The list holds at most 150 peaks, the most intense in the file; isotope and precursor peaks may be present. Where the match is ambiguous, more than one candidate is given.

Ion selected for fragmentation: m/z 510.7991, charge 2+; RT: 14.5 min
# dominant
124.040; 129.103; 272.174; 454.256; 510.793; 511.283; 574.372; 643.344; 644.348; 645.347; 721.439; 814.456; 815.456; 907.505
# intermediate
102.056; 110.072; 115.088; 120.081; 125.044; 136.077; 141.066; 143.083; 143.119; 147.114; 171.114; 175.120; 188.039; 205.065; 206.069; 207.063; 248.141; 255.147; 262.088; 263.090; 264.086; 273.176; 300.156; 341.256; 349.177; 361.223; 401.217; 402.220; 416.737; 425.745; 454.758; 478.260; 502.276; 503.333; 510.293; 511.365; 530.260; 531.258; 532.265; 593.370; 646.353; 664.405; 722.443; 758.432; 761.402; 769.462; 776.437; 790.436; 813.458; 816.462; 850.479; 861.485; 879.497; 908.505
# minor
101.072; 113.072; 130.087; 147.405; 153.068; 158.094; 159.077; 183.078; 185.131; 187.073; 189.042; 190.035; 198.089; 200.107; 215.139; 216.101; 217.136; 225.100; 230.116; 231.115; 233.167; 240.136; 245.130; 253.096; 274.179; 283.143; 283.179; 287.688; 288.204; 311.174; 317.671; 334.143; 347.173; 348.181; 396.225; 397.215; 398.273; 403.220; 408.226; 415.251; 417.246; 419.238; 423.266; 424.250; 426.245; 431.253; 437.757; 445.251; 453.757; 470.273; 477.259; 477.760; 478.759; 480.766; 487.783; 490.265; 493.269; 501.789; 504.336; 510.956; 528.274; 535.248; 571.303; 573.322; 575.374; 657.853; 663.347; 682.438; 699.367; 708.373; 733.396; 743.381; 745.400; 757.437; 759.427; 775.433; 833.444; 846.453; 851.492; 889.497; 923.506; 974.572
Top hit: IGEFASKLR - 99%
Elemental formula: C46H77N13O13
Theoretical neutral mass: 1019.5764 Da
Mass error: +7.1 ppm
Matched intensity: 27%
Fragment assignments: 102.056 [immonium E], 120.081 [immonium F], 143.119 [a2+], 158.094 [y1-NH3+], 171.114 [b2+], 175.120 [y1+], 287.688 [y5++], 288.204 [y2+], 300.156 [b3+], 334.143 [int(GEF)], 361.223 [y6++], 416.737 [y7-H2O++], 425.745 [y7++], 426.245 [y7++ isotope], 445.251 [y8-H2O++], 454.256 [y8++], 454.758 [y8++ isotope], 501.789 [precursor-H2O++], 503.333 [y4+], 504.336 [y4+ isotope], 574.372 [y5+], 575.374 [y5+ isotope], 721.439 [y6+], 722.443 [y6+ isotope], 733.396 [b7+], 850.479 [y7+], 889.497 [y8-H2O+], 907.505 [y8+], 908.505 [y8+ isotope]
Another precursor seems to contribute: AASQAGIYIK, 2+, precursor 511.29. Ions: 143.083 [b2+], 147.114 [y1+], 230.116 [b3+], 423.266 [y3+], 593.370 [y5+], 664.405 [y6+], 879.497 [y8+]

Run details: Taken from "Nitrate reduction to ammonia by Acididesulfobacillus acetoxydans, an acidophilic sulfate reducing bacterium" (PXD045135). The sample was prepared from Acididesulfobacillus acetoxydans. Experimental condition: strain: DSM 29876; material: cells; medium: anoxic basal medium with glycerol and yeast extract; time: mid-exponential phase; treatment: sulfate as electron acceptor (20 mM sulfate). Enzymatic digestion was performed using trypsin. For these measurements the instrument was Orbitrap Exploris 480 and fragmentation was done by HCD.